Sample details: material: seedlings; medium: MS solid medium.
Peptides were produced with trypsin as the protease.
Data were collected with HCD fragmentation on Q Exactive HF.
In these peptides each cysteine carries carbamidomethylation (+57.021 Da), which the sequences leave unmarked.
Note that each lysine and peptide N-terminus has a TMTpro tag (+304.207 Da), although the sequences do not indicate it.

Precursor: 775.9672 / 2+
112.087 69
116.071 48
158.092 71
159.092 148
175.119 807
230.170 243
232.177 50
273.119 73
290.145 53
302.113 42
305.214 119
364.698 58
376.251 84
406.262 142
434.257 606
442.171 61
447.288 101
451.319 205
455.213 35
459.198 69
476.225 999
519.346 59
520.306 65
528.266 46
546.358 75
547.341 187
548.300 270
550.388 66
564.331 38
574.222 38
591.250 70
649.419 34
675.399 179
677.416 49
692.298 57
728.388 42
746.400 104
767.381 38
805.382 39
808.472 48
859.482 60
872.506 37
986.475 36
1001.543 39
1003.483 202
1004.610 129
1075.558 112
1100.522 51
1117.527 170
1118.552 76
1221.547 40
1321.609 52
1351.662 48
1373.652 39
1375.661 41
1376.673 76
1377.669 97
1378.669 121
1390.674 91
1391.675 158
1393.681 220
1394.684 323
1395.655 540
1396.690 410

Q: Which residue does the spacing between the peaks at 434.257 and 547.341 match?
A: Subtraction gives 113.084, which matches the residue mass of leucine or isoleucine (L/I) (113.084).

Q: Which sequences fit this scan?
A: EIPVEEVK [0.99]

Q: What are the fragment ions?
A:
* 434.257 = b1
* 451.319 = y1
* 547.341 = b2
* 406.262 = a1
* 305.214 = tag ion
* 550.388 = y2
* 519.346 = a2
* 808.472 = y4
* 1001.543 = b6
* 872.506 = b5

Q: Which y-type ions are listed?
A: y1, y2 and y4.

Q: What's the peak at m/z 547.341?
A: m/z 547.341 = b2; the first 2 residues (EI), charge 1+.